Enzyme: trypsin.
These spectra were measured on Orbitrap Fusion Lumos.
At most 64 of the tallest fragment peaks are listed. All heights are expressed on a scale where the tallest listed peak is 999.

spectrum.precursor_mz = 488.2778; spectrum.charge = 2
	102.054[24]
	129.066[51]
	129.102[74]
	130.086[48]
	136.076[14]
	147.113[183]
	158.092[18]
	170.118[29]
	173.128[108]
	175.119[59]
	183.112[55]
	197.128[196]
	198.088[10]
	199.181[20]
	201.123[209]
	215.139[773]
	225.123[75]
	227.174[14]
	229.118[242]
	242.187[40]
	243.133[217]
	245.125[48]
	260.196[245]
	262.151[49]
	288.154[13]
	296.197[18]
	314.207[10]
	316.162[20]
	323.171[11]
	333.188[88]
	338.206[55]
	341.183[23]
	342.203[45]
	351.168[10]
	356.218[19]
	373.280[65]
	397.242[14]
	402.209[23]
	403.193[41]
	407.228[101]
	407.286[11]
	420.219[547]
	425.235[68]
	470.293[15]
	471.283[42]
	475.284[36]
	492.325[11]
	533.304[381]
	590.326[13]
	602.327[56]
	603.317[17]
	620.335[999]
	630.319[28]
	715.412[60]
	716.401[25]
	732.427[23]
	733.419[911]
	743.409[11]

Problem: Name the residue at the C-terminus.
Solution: Arginine (R).

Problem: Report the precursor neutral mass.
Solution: From (m/z − 1.00728) × 2 we get 974.541 Da.

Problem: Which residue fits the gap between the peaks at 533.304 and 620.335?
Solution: A difference of 87.031 is observed; it matches serine (S), residue mass 87.032.

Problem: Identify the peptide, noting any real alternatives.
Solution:
#1 EILSLSASR | 0.99

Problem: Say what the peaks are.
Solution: 175.12 -> y1, 262.15 -> y2, 333.19 -> y3, 420.22 -> y4, 533.30 -> y5, 620.34 -> y6, 733.42 -> y7, 243.13 -> b2, 356.22 -> b3, 158.09 -> y1-NH3, 245.13 -> y2-NH3, 316.16 -> y3-NH3, 402.21 -> y4-H2O, 403.19 -> y4-NH3, 602.33 -> y6-H2O, 715.41 -> y7-H2O, 225.12 -> b2-H2O, 338.21 -> b3-H2O, 425.24 -> b4-H2O, 102.05 -> a1, 215.14 -> a2, 173.13 -> int(LS-CO), 183.11 -> int(LS-H2O), 199.18 -> int(IL-CO), 201.12 -> int(LS), 227.17 -> int(IL), 288.15 -> int(SLS), 296.20 -> int(ILS-H2O), 314.21 -> int(ILS)